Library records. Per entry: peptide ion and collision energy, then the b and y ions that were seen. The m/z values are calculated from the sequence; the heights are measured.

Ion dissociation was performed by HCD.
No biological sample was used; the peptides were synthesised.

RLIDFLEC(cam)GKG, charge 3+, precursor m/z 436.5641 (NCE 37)
204.134 80 y(2)
261.156 130 y(3)
270.192 70 b(2)
383.277 70 b(3)
421.186 140 y(4)
498.303 999 b(4)
550.229 110 y(5)
645.372 300 b(5)
663.313 40 y(6)
758.456 40 b(6)

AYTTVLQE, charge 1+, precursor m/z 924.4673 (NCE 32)
235.108 999 b(2)
276.119 583 y(2)
336.155 500 b(3)
389.203 472 y(3)
437.203 444 b(4)
488.271 83 y(4)
536.271 555 b(5)
649.356 166 b(6)

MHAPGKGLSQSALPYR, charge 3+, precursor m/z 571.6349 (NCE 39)
175.119 410 y(1)
218.121 20 y(3)++
269.107 999 b(2)
338.182 50 y(2)
340.144 350 b(3)
435.235 440 y(3)
494.218 10 b(5)
548.319 130 y(4)
610.343 60 y(11)++
619.356 190 y(5)
638.854 30 y(12)++
679.334 30 b(7)
687.380 110 y(13)++
706.388 350 y(6)
722.899 40 y(14)++
834.447 140 y(7)
921.479 280 y(8)
1034.563 80 y(9)
1091.584 280 y(10)
1219.679 20 y(11)
1276.701 90 y(12)
1373.754 30 y(13)

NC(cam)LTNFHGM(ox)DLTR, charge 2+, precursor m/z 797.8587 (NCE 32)
175.119 180 y(1)
275.081 999 b(2)
276.167 90 y(2)
388.165 440 b(3)
389.251 380 y(3)
423.200 80 y(7)++
444.195 30 b(7)++
489.213 160 b(4)
496.735 40 y(8)++
504.278 100 y(4)
553.756 60 y(9)++
603.255 40 b(5)
604.280 120 y(10)++
651.313 40 y(5)
660.822 120 y(11)++
708.334 450 y(6)
740.837 100 y(12)++
750.324 130 b(6)
845.393 410 y(7)
887.383 100 b(7)
944.404 20 b(8)
992.462 180 y(8)
1091.440 20 b(9)
1106.505 210 y(9)
1206.467 30 b(10)
1207.552 300 y(10)
1320.636 100 y(11)

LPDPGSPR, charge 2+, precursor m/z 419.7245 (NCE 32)
211.144 20 b(2)
257.143 260 y(5)++
272.172 20 y(2)
314.656 20 y(6)++
326.171 40 b(3)
359.204 20 y(3)
363.182 110 y(7)++
416.225 70 y(4)
513.278 999 y(5)
628.305 120 y(6)
725.358 60 y(7)

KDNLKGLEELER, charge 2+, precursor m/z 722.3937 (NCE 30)
175.119 190 y(1)
244.129 100 b(2)
304.162 30 y(2)
358.172 80 b(3)
417.246 100 y(3)
471.256 160 b(4)
487.269 80 y(8)++
543.811 20 y(9)++
546.288 110 y(4)
599.351 250 b(5)
600.833 240 y(10)++
656.373 20 b(6)
658.346 290 y(11)++
675.331 130 y(5)
769.457 40 b(7)
788.415 90 y(6)
845.436 999 y(7)
898.499 40 b(8)
973.531 500 y(8)
1027.542 30 b(9)
1086.615 100 y(9)
1140.626 10 b(10)
1200.658 100 y(10)
1269.668 40 b(11)
1315.685 60 y(11)